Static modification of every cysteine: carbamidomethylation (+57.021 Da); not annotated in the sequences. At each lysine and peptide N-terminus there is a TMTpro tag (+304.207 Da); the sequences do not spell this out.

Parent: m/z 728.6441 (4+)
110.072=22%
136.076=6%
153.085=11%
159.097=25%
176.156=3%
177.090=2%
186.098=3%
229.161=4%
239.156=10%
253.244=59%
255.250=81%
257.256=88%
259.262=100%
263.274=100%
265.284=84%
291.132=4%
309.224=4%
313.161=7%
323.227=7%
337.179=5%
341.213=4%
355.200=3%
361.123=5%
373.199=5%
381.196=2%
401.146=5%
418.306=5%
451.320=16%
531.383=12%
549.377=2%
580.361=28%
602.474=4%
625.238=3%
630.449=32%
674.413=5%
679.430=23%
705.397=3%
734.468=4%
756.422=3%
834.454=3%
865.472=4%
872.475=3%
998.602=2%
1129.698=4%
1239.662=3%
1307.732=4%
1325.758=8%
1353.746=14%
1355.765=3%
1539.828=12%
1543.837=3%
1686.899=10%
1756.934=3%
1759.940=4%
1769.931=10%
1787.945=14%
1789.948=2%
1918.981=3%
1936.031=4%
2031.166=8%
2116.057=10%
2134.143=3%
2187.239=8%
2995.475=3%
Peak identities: 110.072 [imm(H)]; 401.146 [int(PMDG)]; 451.320 [y1]; 531.383 [b2]; 580.361 [y2]; 625.238 [int(PMDGSH)]; 630.449 [b3]; 679.430 [y3]; 1325.758 [a10]; 1353.746 [b10]; 1539.828 [b11]; 1686.899 [b12]; 1759.940 [a13]; 1769.931 [b13-H2O]; 1787.945 [b13]; 1918.981 [b14]; 2116.057 [b16-H2O]
Best candidate: LLVVPMDGSHWFTMQSVVEK
Confidence in the match: 99%
Mods: only the fixed ones; Chemical formula: C121[13C]14H213N27[15N]4O35S2; Calculated mass: 2910.5633 Da; Intensity explained: 24%; Backbone bonds with an ion: 10 of 19; From protein: UDP-glucuronosyltransferase (LOC100755423, G3IET7); Organism: Cricetulus griseus; Observed mass: 2910.547 Da

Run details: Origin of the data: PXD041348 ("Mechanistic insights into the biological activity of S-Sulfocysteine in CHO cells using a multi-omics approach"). The sample analysed here came from Cricetulus griseus. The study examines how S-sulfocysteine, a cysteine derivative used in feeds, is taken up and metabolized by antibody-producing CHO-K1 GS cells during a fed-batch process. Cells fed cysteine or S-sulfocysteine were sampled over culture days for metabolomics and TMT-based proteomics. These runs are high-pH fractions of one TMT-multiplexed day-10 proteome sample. The sample: run type: fraction series; strain: CHO-K1 GS; material: cells; extract: tryptic peptides, high pH reversed-phase fraction; fraction: fraction 4. The digesting enzyme was trypsin. Instrument = timsTOF Pro.